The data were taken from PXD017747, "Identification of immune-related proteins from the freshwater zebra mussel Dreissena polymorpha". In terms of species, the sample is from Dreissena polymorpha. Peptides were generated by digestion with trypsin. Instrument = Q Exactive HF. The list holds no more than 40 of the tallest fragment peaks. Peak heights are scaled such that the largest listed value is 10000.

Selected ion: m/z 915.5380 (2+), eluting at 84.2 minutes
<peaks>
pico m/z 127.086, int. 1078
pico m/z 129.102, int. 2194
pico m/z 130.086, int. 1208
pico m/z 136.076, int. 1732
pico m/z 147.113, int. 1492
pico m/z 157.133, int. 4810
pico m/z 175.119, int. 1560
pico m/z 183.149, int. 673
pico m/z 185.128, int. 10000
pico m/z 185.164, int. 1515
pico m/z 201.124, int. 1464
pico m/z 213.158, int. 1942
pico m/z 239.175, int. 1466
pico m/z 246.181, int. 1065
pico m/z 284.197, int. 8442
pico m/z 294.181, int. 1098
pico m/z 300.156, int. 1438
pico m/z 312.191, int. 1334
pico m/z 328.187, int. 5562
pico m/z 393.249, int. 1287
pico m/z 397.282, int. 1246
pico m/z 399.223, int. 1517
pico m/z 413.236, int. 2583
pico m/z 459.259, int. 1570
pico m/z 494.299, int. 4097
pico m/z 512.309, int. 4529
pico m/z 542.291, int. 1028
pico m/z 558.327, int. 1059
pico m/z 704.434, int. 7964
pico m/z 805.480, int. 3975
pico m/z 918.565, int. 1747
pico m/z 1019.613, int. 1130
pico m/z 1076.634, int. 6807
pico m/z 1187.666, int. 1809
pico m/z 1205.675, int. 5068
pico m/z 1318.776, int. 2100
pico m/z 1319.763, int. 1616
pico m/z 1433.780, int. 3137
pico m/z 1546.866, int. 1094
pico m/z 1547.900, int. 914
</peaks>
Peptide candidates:
#1 AIVLDIEGTITPITFVK (confidence 99%)
Elemental formula: C86H144N18O25 | Mass error: +3.5 ppm | Explained intensity: 86% | Bonds covered: 14 of 16 | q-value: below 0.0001 | Taxon: Dreissena polymorpha | Order not shown by the fragments: A1-I2, P12-I13
Identified fragments:
mz,ion
129.102,y1-H2O
130.086,y1-NH3
147.113,y1
157.133,a2
185.128,b2
185.164,internal IV-CO
213.158,internal IV
246.181,y2
284.197,b3
294.181,internal ITP-H2O
300.156,internal IEG
312.191,internal ITP
328.187,internal VLD
393.249,y3
397.282,b4
413.236,internal TITP
459.259,internal PITF
494.299,y4
512.309,b5
558.327,internal PITFV
704.434,y6
805.480,y7
918.565,y8
1019.613,y9
1076.634,y10
1187.666,y11-H2O
1205.675,y11
1433.780,y13
1546.866,y14